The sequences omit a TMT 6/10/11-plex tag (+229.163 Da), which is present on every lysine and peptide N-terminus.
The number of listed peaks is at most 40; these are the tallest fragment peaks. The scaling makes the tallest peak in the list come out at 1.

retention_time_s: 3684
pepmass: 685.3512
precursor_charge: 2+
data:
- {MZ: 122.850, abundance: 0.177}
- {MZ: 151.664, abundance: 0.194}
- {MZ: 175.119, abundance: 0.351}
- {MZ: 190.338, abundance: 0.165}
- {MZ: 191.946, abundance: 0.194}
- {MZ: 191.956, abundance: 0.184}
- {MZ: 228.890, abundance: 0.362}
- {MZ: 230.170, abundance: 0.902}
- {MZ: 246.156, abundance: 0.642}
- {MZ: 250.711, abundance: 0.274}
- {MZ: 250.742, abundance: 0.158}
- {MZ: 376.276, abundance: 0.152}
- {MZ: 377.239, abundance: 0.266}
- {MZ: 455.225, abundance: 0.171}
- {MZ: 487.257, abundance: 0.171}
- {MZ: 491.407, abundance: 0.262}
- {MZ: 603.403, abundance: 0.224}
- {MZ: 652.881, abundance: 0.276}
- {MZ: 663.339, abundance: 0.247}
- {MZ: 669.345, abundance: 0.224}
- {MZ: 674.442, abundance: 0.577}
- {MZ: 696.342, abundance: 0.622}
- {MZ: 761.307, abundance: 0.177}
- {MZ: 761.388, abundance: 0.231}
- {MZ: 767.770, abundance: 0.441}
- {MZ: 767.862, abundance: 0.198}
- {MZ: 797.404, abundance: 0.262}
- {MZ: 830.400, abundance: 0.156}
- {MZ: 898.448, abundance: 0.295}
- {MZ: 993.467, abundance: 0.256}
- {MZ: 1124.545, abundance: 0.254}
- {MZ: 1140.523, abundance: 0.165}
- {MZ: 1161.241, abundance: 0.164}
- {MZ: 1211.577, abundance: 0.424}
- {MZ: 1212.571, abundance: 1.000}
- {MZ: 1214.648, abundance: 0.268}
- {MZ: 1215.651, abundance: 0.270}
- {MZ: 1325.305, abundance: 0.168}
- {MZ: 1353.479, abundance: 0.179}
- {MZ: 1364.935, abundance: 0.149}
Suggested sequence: FYEQTPEAR
Chance of being right: 0.99
Close rivals: none found
Mods: only the fixed ones
Theoretical neutral mass: 1368.6877 Da
Precursor mass error: +0.1 ppm
Backbone bonds with an ion: 7 of 8
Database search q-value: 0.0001
Measured neutral mass: 1368.688 Da
Peak annotations:
y1+	175.119
intact tag	230.170
y2+	246.156
b1+	377.239
y4-NH3+	455.225
b3+	669.345
b4+	797.404
y7+	830.400
b5+	898.448
y8+	993.467
b7+	1124.545

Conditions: The biological source of the sample is Lacticaseibacillus rhamnosus. Conditions of this sample: strain: BS-Pro-8 (KCTC 15876BP); material: bacterial vesicles (extracellular vesicles and cell-derived vesicles, pooled); method: TMT 6-plex, nano-LC C18, Orbitrap Exploris 480; tmt channels: extracellular vesicles and cell-derived vesicles. Proteins were proteolysed with trypsin. Peptides were fragmented with HCD.